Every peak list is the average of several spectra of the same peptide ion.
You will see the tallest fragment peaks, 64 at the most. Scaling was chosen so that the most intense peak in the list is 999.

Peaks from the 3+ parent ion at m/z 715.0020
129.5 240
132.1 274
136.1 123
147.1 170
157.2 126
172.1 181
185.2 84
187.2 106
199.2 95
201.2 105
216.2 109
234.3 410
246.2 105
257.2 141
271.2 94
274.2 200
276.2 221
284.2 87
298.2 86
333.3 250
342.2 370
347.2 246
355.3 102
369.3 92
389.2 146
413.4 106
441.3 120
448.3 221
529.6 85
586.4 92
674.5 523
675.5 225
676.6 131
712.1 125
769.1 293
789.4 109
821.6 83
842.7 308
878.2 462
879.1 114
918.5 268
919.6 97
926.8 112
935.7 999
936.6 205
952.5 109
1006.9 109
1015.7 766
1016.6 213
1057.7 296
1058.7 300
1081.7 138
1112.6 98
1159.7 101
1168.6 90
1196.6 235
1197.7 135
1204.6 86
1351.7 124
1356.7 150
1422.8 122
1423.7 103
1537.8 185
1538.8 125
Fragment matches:
147.1 → y1
234.3 → y2
333.3 → y3
448.3 → y4
674.5 → y6
821.6 → y7
918.5 → y8
1081.7 → y9
413.4 → y10^3+
1351.7 → y11
1422.8 → y12
712.1 → y12^2+
769.1 → y13^2+
842.7 → y14^2+
878.2 → y15^2+
935.7 → y16^2+
1015.7 → y17^2+
274.2 → b2
389.2 → b3
216.2 → y2-H2O
246.2 → a2
136.1 → Y immonium
675.5 → y6 M+1
919.6 → y8 M+1
1423.7 → y12 M+1
Candidates, best first: {"IC[Carbamidomethyl]DAFNANRYPFPEDVSK": 0.99}
PTMs: carbamidomethylation on C2; Theoretical neutral mass: 2141.9840 Da; Backbone bonds with an ion: 16 of 17

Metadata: The analysed material came from Zea mays. Fragment ions were generated by HCD. Fragment m/z values are accurate only to about 0.5.